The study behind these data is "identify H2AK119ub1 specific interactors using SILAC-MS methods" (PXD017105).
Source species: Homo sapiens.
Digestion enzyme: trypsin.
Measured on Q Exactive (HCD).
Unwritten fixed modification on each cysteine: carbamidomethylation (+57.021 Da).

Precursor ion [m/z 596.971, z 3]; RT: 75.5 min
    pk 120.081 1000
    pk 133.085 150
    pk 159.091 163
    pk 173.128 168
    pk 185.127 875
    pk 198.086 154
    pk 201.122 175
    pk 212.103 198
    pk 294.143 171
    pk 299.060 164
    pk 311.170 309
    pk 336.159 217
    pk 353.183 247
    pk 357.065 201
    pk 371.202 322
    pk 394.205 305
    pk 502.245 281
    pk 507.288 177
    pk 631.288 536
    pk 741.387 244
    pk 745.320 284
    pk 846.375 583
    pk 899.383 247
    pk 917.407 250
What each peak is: y1 185.127, y2 371.202, y3 502.245, y4 631.288, y5 745.320, y6 846.375, y7 917.407, b2 212.103, b3 311.170, b3-NH3 294.143, b4-H2O 394.205, b5-H2O 507.288, b7-H2O 741.387, int VT-CO 173.128, int VT 201.122, imm(F) 120.081, imm(W) 159.091
Match: NPVTIFSLATNEMWR[Label:13C(6)15N(4)] (confidence 99%)
Modified residues: a heavy SILAC label on R15 | Chemical formula: C74[13C]6H123N17[15N]4O23S | Calculated mass: 1787.8904 Da | Protein match: Single-stranded DNA-binding protein, mitochondrial (SSBP1, Q04837) | Protein positions: 52-66 | Species: Homo sapiens | Neutral mass: 1787.891 Da